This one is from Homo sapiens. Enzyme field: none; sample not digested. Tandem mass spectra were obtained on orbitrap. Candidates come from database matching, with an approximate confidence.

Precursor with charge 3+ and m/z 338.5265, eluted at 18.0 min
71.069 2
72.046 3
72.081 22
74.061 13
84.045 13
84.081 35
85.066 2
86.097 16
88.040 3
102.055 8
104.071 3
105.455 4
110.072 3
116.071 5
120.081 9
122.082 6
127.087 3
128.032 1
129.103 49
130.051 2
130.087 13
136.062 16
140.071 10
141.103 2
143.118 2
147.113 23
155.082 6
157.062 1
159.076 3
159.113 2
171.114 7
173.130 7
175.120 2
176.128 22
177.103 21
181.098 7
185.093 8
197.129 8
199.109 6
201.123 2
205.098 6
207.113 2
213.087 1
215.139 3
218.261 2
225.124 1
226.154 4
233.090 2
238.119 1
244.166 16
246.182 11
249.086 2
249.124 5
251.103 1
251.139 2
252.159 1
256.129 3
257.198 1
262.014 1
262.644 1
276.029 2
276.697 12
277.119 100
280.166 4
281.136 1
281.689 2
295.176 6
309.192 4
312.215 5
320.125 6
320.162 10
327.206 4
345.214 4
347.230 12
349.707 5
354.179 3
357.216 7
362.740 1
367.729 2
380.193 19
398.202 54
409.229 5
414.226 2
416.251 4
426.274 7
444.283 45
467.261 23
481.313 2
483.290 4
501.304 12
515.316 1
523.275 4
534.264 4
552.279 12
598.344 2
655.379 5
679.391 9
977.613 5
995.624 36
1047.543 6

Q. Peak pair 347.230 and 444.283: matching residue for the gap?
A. Spacing 97.053 -> proline (P), residue mass 97.053.

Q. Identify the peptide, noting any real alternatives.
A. ETKGPGPTVK
Assignment confidence: 99%

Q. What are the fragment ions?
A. b4-H2O+ at 398.202, y1-H2O+ at 129.103, y4+ at 444.283, immonium K-NH3 at 84.081, y1+ at 147.113, immonium V at 72.081, immonium E-H2O at 84.045, y1++ at 74.061, y1-NH3+ at 130.087, y5+ at 501.304, y3+ at 347.230, b6-H2O+ at 552.279, y2+ at 246.182, a1+ at 102.055, y4-H2O+ at 426.274, y7+ at 655.379, y5-H2O+ at 483.290, int GPT at 256.129, int GPT-H2O at 238.119, b2-H2O+ at 213.087

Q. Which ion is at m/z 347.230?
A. m/z 347.230, ion y3+, the last 3 residues (TVK), charge 1+.

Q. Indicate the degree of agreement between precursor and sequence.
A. m/z calculated: 338.5257. Resulting error: +2.3 ppm.

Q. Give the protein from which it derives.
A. BRO1 domain-containing protein BROX (BROX, Q5VW32), residues 293 to 302.